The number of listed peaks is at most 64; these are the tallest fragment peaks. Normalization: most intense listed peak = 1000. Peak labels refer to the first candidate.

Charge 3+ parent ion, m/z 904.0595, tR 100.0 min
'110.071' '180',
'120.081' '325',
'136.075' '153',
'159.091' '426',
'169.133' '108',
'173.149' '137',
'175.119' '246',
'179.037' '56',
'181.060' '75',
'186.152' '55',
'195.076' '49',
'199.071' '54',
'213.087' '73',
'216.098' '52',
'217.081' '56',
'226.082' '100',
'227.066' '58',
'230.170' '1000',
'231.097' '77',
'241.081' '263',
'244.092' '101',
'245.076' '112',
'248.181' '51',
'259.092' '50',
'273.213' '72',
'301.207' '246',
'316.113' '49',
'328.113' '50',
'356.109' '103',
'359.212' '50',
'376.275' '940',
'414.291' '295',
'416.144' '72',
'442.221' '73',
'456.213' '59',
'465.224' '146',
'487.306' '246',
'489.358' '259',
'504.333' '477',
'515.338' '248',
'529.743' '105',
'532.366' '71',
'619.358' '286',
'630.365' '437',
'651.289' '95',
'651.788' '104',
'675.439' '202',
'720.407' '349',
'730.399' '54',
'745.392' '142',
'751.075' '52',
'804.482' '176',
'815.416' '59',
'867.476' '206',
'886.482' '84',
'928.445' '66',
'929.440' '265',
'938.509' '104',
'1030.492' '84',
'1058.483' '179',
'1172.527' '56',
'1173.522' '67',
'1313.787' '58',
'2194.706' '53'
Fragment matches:
y1 +K(+229.16)	376.275
y2 +Q	504.333
y3 +D	619.358
y4 +T	720.407
y5 +F	867.476
y6 +A	938.509
b1 +(+229.16)-A	301.207
b2 +L	414.291
b3 +T	515.338
b4 +D	630.365
b5 +D	745.392
y2-NH3	487.306
b7-H3PO4	929.440
b8-H3PO4	1058.483
b9-H3PO4	1172.527
a1	273.213
int(TD-H2O)	199.071
int(EN-CO)	216.098
int(TD)	217.081
int(EN-H2O)	226.082
int(DE-H2O)	227.066
int(EE-CO)	231.097
int(EE-H2O)	241.081
int(EN)	244.092
int(DE)	245.076
int(EE)	259.092
int(EDA)	316.113
Imm-F	120.081
whole tag	230.170
b9-H3PO4 M+1	1173.522
Putative IDs:
1. (+229.16)-ALTDDS(+79.97)DENEEEDAFTDQK(+229.16) (99%)
Elemental formula: C103[13C]8H171N24[15N]2O50P | Error: -0.6 ppm | Share of listed intensity explained: 65% | Cleavages seen: 11 of 18 | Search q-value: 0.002 | Taxon: Homo sapiens | Neutral mass: 2709.157 Da

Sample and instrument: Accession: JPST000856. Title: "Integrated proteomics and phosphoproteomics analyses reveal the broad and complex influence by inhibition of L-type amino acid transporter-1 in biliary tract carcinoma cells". Sampled organism(s): Homo sapiens. Conditions of this sample: strain: HuCCT1; material: biliary tract cancer cells; extract: whole proteome. enzyme=trypsin. The experiment used Q Exactive as its mass spectrometer.